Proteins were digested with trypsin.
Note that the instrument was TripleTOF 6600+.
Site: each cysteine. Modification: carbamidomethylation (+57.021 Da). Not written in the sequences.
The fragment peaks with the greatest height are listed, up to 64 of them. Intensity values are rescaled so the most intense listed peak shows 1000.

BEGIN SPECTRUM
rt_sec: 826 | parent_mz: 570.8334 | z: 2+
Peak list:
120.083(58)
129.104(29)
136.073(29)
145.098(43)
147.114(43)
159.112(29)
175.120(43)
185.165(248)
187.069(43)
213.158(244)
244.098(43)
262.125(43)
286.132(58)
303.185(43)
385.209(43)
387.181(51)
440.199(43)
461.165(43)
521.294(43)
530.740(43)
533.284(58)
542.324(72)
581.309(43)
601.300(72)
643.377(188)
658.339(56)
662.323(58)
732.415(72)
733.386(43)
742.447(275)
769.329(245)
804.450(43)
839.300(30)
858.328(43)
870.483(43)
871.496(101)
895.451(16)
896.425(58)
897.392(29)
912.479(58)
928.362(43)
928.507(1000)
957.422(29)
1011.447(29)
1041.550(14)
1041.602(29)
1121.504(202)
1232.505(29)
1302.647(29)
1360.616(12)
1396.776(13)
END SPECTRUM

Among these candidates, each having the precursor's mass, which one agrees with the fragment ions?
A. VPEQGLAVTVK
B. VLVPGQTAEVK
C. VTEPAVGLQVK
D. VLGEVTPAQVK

D fits best.

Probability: 99%
Annotation:
147.11 → y1
185.17 → a2
213.16 → b2
521.29 → y10++
542.32 → y5
643.38 → y6
742.45 → y7
871.50 → y8
928.51 → y9
1041.60 → y10